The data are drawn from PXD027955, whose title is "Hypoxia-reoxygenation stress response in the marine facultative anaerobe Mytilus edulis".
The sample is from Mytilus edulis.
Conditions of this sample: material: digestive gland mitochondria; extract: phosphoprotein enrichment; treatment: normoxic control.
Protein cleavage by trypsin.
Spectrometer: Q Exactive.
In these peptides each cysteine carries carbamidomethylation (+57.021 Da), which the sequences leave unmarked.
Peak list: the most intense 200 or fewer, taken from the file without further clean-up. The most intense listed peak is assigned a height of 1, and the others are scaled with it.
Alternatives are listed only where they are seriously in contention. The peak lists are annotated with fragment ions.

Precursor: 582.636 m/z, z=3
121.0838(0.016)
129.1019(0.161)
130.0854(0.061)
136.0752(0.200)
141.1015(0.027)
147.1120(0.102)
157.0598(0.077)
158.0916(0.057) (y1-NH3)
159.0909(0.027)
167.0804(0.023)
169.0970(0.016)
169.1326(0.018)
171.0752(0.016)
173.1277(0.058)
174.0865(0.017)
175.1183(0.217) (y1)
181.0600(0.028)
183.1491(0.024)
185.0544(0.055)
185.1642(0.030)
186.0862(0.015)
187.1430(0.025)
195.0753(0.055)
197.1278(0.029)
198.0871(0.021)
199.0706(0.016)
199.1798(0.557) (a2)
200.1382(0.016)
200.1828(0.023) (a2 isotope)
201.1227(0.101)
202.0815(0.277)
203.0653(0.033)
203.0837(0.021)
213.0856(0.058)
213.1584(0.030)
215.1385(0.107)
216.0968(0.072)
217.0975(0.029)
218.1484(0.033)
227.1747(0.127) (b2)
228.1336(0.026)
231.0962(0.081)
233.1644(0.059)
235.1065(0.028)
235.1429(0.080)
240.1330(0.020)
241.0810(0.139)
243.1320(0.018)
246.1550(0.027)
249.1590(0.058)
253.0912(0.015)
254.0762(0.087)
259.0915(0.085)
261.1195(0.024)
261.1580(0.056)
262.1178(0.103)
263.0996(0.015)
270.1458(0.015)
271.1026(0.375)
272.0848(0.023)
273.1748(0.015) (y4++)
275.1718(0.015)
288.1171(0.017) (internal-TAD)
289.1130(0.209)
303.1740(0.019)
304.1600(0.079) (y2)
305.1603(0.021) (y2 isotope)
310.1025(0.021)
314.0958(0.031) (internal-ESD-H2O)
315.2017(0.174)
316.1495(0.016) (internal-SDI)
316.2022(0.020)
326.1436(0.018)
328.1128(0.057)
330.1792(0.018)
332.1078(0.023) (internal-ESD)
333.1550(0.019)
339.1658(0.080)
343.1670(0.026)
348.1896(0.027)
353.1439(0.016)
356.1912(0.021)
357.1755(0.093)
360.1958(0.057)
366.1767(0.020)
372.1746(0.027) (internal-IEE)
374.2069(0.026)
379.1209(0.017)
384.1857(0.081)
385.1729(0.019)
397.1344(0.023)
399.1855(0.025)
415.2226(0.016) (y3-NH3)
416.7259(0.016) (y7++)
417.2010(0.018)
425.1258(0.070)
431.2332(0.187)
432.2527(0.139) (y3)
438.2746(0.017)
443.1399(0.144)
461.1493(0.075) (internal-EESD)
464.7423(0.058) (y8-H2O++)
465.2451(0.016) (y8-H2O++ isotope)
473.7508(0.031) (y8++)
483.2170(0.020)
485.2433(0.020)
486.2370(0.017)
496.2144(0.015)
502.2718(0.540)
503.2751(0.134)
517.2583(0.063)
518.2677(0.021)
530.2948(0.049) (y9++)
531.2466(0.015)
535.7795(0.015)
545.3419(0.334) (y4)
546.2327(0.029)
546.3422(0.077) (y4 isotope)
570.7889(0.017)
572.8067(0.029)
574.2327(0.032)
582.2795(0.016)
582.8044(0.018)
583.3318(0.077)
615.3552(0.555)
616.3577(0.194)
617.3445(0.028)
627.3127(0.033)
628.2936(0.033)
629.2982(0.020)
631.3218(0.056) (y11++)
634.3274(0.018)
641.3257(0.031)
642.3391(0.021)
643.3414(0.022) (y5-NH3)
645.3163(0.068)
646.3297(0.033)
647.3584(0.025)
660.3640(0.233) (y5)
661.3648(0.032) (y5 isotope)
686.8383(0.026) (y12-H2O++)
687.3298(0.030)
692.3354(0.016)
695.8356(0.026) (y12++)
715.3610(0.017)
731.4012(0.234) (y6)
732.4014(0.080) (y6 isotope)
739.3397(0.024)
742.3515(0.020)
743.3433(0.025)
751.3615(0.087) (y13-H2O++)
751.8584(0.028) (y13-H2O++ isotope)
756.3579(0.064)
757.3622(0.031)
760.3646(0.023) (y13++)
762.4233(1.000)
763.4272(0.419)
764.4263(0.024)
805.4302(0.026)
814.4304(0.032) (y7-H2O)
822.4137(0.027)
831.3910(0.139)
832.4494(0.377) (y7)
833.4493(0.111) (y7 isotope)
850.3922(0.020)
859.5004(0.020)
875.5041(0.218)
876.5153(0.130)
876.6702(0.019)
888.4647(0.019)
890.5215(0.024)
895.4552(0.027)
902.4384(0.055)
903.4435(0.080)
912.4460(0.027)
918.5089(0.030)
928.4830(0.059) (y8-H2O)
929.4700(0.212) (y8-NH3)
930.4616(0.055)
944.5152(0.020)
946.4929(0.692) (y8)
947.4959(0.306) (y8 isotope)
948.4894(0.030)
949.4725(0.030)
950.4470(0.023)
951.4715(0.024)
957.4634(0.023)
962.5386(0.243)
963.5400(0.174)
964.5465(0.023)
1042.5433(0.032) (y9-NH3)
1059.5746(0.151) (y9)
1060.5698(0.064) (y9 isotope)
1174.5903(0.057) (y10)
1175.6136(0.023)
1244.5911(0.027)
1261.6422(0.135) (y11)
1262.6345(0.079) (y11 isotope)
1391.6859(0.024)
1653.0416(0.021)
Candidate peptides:
* LIEESDINTADIKER, 99%
Modifications: none; Bonds covered: 13 of 14; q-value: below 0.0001; Protein match: SPTA (MEDL_68691, A0A8S3VPY6); Organism: Mytilus edulis; Precursor neutral mass: 1744.886 Da